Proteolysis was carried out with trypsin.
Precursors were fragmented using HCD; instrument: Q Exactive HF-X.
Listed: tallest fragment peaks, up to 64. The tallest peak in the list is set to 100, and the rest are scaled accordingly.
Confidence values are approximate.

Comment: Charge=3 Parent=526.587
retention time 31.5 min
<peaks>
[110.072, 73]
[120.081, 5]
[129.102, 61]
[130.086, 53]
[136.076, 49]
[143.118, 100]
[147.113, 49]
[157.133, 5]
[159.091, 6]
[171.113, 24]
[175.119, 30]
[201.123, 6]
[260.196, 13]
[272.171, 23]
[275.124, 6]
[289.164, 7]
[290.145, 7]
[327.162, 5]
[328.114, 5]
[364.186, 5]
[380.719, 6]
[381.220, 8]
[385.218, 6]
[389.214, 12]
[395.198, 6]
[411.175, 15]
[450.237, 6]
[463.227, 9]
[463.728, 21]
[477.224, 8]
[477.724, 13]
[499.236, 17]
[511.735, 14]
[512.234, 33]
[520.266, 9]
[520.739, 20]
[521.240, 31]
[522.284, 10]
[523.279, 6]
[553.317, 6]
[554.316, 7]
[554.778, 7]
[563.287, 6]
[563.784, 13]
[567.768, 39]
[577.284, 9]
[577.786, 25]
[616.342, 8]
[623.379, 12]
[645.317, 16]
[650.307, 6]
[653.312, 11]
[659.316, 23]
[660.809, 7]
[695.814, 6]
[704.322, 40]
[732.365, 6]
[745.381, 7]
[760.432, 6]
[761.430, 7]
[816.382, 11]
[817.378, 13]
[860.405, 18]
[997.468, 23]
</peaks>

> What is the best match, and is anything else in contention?
AVSWHHDENLVDR, high

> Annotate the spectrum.
110.072 = imm. H, 143.118 = a2, 159.091 = imm. W, 171.113 = b2, 175.119 = y1, 290.145 = y2, 364.186 = y6-H2O^2, 389.214 = y3, 411.175 = internal-SWH, 499.236 = y8^2, 567.768 = y9^2, 616.342 = y5, 660.809 = y10^2, 695.814 = y11-NH3^2, 704.322 = y11^2, 745.381 = y6, 860.405 = y7, 997.468 = y8

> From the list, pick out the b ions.
b2.